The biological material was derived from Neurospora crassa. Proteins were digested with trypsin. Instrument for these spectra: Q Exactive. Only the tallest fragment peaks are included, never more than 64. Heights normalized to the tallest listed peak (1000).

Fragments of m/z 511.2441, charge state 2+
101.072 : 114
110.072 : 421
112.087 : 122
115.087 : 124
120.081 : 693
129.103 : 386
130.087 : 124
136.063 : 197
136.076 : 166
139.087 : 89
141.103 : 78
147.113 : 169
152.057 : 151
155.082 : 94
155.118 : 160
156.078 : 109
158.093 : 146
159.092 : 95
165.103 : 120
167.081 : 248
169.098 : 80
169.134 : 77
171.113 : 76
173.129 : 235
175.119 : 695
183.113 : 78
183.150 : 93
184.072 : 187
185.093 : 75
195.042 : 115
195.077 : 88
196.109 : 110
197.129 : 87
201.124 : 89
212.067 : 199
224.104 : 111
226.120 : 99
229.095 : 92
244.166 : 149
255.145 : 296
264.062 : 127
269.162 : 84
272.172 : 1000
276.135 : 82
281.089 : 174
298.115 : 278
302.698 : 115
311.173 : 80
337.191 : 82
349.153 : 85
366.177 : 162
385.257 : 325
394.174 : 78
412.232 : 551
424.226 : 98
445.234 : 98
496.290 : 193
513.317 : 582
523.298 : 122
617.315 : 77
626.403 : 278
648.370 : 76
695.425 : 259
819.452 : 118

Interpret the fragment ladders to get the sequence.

The precursor sits at m/z 511.2441 with charge 2+, so the neutral mass is 1020.474 Da.

y series (read from the C-terminus; start 19.018, water plus a proton):
y1 175.119: +156.101 = R
y2 272.172: +97.053 = P
y3 385.257: +113.085 = L/I
y4 513.317: +128.060 = Q
y5 626.403: +113.086 = L/I
Difference between MH+ and the last y ion: 395.08 = a stretch of undetermined residues

Putting the steps together: [gap 395.08]LQLPR. This is not a full sequence. L = Leu or Ile.

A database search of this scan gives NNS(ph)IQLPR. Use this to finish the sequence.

395.08 Da is NNS(ph), whose residues add up to 395.084.
Whole peptide: calculated 1020.475 Da, measured 1020.474.

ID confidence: 0.99
Identified fragments:
101.072,immonium Q
112.087,immonium R-NH3
158.093,y1-NH3
175.119,y1
212.067,b2-NH3
229.095,b2
255.145,y2-NH3
272.172,y2
298.115,b3-H3PO4
385.257,y3
496.290,y4-NH3
513.317,y4
626.403,y5
695.425,y6-H3PO4